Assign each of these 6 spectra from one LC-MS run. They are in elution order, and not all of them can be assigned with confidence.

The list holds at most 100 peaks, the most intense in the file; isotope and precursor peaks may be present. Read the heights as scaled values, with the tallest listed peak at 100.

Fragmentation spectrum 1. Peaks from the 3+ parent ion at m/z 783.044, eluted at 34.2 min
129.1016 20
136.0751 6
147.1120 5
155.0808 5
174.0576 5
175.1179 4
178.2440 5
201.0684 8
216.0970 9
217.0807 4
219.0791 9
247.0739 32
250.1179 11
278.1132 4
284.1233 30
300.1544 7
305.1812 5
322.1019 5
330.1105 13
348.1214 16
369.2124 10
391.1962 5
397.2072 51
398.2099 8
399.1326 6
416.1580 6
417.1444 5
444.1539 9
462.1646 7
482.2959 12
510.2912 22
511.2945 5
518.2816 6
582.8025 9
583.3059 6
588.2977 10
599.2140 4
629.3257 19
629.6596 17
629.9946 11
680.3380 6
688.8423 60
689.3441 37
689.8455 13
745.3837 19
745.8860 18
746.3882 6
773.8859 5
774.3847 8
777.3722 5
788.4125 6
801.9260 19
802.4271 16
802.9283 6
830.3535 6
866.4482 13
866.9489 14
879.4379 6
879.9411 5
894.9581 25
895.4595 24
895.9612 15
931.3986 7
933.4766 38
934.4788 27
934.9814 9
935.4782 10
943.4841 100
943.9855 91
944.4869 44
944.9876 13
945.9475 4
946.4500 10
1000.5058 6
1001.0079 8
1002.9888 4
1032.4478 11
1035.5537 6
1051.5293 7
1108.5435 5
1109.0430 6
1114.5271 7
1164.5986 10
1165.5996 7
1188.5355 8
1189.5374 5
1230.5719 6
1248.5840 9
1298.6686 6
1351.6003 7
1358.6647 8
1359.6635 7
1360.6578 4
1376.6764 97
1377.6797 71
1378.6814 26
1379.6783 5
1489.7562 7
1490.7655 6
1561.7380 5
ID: MDTNPGELIPEEYRKP(ox)GEGAK
Confidence: leaning
Matched peaks: 129.1016 = y1-H2O | 136.0751 = immonium Y | 147.1120 = y1 | 155.0808 = int PG | 216.0970 = int TN | 217.0807 = int DT | 219.0791 = a2 | 247.0739 = b2 | 284.1233 = int PGE | 300.1544 = int GEL | 330.1105 = b3-H2O | 348.1214 = b3 | 397.2072 = int PGEL | 398.2099 = int PGEL iso1 | 444.1539 = b4-H2O | 462.1646 = b4 | 510.2912 = int PGELI | 511.2945 = int PGELI iso1 | 599.2140 = b6-NH3 | 688.8423 = y12++ | 689.3441 = y12++ iso1 | 689.8455 = y12++ iso2 | 745.3837 = y13++ | 745.8860 = y13++ iso1 | 746.3882 = y13++ iso2 | 777.3722 = parent-NH3+++ | 801.9260 = y14++ | 802.4271 = y14++ iso1 | 802.9283 = y14++ iso2 | 866.4482 = y15++ | 866.9489 = y15++ iso1 | 894.9581 = y16++ | 895.4595 = y16++ iso1 | 895.9612 = y16++ iso2 | 943.4841 = y17++ | 943.9855 = y17++ iso1 | 944.4869 = y17++ iso2 | 944.9876 = y17++ iso3 | 1000.5058 = y18++ | 1001.0079 = y18++ iso1 | 1108.5435 = y20++ | 1109.0430 = y20++ iso1 | 1358.6647 = y12-H2O | 1359.6635 = y12-H2O iso1 | 1360.6578 = y12-H2O iso2 | 1376.6764 = y12 | 1377.6797 = y12 iso1 | 1378.6814 = y12 iso2 | 1379.6783 = y12 iso3 | 1489.7562 = y13 | 1490.7655 = y13 iso1

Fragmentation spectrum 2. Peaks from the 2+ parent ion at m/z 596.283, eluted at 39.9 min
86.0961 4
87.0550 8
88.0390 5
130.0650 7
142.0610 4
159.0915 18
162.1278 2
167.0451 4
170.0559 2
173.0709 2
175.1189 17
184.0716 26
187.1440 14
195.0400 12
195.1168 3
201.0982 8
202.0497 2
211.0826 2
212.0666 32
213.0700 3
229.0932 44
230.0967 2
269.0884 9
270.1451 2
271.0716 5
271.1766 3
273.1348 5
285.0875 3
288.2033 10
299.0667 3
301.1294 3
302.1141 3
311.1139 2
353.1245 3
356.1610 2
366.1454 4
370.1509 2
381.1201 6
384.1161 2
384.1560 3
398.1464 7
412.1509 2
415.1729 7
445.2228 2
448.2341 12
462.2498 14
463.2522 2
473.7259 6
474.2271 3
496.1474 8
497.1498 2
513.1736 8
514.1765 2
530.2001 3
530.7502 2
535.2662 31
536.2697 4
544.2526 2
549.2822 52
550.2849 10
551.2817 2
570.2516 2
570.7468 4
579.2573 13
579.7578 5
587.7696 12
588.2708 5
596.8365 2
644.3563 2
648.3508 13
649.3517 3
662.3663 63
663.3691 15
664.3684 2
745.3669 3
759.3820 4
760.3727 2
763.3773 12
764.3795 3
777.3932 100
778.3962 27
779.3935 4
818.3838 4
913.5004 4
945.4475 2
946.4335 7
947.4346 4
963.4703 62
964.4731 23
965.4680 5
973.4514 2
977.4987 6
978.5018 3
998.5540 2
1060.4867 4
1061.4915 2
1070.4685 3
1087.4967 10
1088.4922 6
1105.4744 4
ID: NNWDLSC(pam)LR
Confidence: fairly confident
Matched peaks: 86.0961 = immonium L/I | 87.0550 = a1 | 88.0390 = immonium D | 159.0915 = immonium W | 175.1189 = y1 | 201.0982 = a2 | 211.0826 = b2-H2O | 212.0666 = b2-NH3 | 213.0700 = b2-NH3 iso1 | 229.0932 = b2 | 230.0967 = b2 iso1 | 271.1766 = y2-NH3 | 273.1348 = int NW-CO | 288.2033 = y2 | 301.1294 = int NW | 302.1141 = int WD | 398.1464 = b3-NH3 | 415.1729 = b3 | 445.2228 = y3-NH3 | 462.2498 = y3 | 463.2522 = y3 iso1 | 473.7259 = y7-NH3++ | 474.2271 = y7-NH3++ iso1 | 513.1736 = b4-NH3 | 514.1765 = b4-NH3 iso1 | 530.2001 = b4 | 530.7502 = y8-NH3++ | 549.2822 = y4 | 550.2849 = y4 iso1 | 587.7696 = parent-NH3++ | 588.2708 = parent-NH3++ iso1 | 644.3563 = y5-H2O | 662.3663 = y5 | 663.3691 = y5 iso1 | 664.3684 = y5 iso2 | 759.3820 = y6-H2O | 760.3727 = y6-NH3 | 777.3932 = y6 | 778.3962 = y6 iso1 | 779.3935 = y6 iso2 | 963.4703 = y7 | 964.4731 = y7 iso1 | 965.4680 = y7 iso2 | 1060.4867 = y8-NH3 | 1061.4915 = y8-NH3 iso1

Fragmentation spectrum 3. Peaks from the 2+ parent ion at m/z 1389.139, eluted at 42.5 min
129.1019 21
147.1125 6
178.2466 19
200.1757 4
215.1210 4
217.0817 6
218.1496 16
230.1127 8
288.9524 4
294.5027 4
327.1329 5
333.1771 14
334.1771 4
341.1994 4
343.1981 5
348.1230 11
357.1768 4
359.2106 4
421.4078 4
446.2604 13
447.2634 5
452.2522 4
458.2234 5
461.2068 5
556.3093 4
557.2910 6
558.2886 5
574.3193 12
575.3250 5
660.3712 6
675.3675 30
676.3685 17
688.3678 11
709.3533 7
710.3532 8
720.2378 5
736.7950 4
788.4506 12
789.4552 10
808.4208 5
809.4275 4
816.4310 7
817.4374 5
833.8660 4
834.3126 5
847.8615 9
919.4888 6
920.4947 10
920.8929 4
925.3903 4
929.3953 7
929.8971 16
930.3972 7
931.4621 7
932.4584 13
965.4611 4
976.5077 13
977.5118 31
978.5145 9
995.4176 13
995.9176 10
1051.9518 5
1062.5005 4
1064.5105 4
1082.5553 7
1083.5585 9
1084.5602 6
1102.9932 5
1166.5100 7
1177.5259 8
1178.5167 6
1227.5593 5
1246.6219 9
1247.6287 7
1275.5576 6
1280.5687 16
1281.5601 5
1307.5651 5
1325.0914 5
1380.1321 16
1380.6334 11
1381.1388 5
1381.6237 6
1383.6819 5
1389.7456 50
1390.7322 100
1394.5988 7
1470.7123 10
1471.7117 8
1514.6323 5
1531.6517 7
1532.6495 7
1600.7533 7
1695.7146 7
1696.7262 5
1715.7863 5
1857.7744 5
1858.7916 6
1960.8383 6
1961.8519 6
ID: KVMSELQDMDESHYYMITQLDAK as its M+2 isotope
Confidence: confident
Matched peaks: 129.1019 = y1-H2O | 147.1125 = y1 | 200.1757 = a2 | 218.1496 = y2 | 333.1771 = y3 | 334.1771 = y3 iso1 | 341.1994 = b3-H2O | 343.1981 = int ITQ | 348.1230 = int MSE | 357.1768 = int LQD | 359.2106 = b3 | 446.2604 = y4 | 447.2634 = y4 iso1 | 458.2234 = int SELQ | 461.2068 = int MSEL | 556.3093 = y5-H2O | 557.2910 = y5-NH3 | 574.3193 = y5 | 575.3250 = y5 iso1 | 660.3712 = a6 | 675.3675 = y6 | 676.3685 = y6 iso1 | 688.3678 = b6 | 788.4506 = y7 | 789.4552 = y7 iso1 | 816.4310 = b7 | 817.4374 = b7 iso1 | 919.4888 = y8 | 920.4947 = y8 iso1 | 931.4621 = b8 | 932.4584 = b8 iso1 | 1062.5005 = b9 | 1082.5553 = y9 | 1083.5585 = y9 iso1 | 1084.5602 = y9 iso2 | 1177.5259 = b10

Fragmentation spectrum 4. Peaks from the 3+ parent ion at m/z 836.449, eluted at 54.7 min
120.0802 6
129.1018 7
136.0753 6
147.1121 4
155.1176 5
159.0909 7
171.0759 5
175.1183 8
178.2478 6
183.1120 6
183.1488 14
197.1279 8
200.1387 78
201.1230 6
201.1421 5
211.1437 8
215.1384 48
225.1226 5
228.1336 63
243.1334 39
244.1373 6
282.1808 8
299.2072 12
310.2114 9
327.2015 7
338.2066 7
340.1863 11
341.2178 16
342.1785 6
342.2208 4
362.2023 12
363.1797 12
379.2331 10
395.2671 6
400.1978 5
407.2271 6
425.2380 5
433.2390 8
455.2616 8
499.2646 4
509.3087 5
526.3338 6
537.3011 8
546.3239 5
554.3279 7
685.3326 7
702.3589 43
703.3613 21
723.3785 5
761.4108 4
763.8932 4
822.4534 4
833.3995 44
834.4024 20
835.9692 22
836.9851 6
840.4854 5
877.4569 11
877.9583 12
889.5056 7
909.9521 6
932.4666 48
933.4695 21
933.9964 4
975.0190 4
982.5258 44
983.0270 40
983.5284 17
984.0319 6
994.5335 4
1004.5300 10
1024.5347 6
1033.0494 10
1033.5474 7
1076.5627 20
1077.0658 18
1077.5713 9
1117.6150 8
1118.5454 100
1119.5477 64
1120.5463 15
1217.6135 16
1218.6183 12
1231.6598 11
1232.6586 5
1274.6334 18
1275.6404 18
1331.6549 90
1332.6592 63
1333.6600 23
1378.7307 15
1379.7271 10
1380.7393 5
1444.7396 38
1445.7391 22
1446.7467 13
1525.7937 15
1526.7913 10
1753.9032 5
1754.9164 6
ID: unidentified

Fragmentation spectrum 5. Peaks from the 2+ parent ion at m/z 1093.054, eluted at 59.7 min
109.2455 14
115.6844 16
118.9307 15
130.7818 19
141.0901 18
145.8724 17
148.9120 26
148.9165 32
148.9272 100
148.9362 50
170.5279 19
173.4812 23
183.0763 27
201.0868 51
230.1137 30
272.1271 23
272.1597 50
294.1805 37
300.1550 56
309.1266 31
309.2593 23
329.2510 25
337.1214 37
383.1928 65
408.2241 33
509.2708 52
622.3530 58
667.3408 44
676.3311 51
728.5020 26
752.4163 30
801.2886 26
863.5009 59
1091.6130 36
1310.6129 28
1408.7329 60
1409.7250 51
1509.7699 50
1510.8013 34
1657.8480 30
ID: (ac)-TGVTQFTSTEEVLQLTNFK
Confidence: fairly confident
Matched peaks: 183.0763 = b2-H2O | 201.0868 = b2 | 230.1137 = int TQ | 272.1597 = a3 | 294.1805 = y2 | 300.1550 = b3 | 383.1928 = b4-H2O | 408.2241 = y3 | 509.2708 = y4 | 622.3530 = y5 | 676.3311 = b6 | 863.5009 = y7 | 1408.7329 = y12 | 1409.7250 = y12 iso1 | 1509.7699 = y13

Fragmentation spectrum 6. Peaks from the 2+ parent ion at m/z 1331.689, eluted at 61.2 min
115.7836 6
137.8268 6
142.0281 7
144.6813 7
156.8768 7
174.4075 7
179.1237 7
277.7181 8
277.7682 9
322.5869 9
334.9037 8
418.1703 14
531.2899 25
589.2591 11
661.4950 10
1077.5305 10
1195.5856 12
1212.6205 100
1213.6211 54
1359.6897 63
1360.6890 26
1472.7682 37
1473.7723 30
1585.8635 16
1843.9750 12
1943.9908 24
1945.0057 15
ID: unassigned

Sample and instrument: The sample derives from Prevotella intermedia ATCC 25611 = DSM 20706. Experimental condition: strain: ATCC 25611. Proteins were subjected to digestion with trypsin. The instrument was Orbitrap Fusion Lumos.